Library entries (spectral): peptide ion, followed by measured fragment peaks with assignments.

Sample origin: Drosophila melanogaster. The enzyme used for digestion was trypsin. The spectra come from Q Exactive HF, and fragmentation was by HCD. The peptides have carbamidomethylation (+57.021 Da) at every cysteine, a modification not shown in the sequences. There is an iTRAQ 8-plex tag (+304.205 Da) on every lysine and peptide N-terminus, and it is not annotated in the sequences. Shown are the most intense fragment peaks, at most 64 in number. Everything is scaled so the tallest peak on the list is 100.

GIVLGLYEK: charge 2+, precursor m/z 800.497
101.070 6
101.087 6
102.054 12 immonium E
103.054 4
110.071 11
112.086 6
126.054 5
128.061 4
130.067 6
136.075 19 immonium Y
139.085 12
141.092 21
141.101 14
143.099 48
145.098 6
145.108 37
147.107 25
149.115 15
155.069 6
157.095 6
158.080 4
159.102 11
160.087 6
161.109 30
162.093 12
163.109 4
165.116 7
166.100 23
173.128 4
175.117 18
188.108 6
199.070 4
201.122 4
201.182 100
203.182 35
205.188 17
219.192 56
221.192 18
223.199 14
233.128 5
305.207 20 cleaved tag
311.169 5
348.249 6
361.226 4
362.228 63 b(1)+
418.285 5
420.233 13 y(4)-NH3++
447.316 22 a(2)+
451.310 33 y(1)+
475.310 61 b(2)+
546.387 4 a(3)+
574.378 42 b(3)+
580.352 6 y(2)+
687.462 12 b(4)+
743.407 7 y(3)+
744.478 18 b(5)+
826.213 4
857.560 15 b(6)+
913.513 12 y(5)+
1026.593 6 y(6)+
1150.656 4
1295.750 14
Reliability: confident, 99%

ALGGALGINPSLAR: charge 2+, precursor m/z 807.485
110.071 7
112.087 8 immonium R-NH3
136.075 7
141.102 9
143.100 33
145.109 35
147.108 26
161.109 9
166.101 10
175.118 27 y(1)+
199.143 7
201.183 75
203.183 16
205.190 9
219.192 30
221.194 6
301.778 7
304.227 6
305.209 8 cleaved tag
348.249 8 a(1)+
376.246 100 b(1)+
489.328 22 b(2)+
543.318 8 y(5)+
546.346 6 b(3)+
787.490 6 b(6)+
827.473 8 y(8)+
844.523 9 b(7)+
1125.628 20 y(12)+
1238.720 26 y(13)+
1309.744 41
1310.748 43
1395.773 7
1396.815 7
1470.849 7
1539.896 7
Reliability: confident, 99%

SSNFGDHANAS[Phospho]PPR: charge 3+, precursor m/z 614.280
110.070 100 immonium H
112.087 5 immonium R-NH3
139.085 2
141.091 3
141.101 3
143.099 6
145.108 3
147.107 3
158.091 2 y(1)-NH3+
161.109 4
163.096 2
163.109 4
165.117 2
167.080 2
175.117 21 y(1)+
201.181 16
203.181 2
209.101 3 int(HA)
210.023 4
212.138 2
219.189 8
225.095 3
255.143 3 y(2)-NH3+
272.169 2 y(2)+
300.923 3
305.208 8 cleaved tag
348.247 2
352.195 4 y(3)-NH3+
369.220 26 y(3)+
374.223 2
392.238 3 b(1)+
509.277 8 y(5)-H3PO4+
525.247 2 b(7)++
566.339 3
593.310 8 b(3)+
623.320 12 y(6)-H3PO4+
694.360 16 y(7)-H3PO4+
712.377 2
912.420 19 b(6)+
Reliability: confident, 99%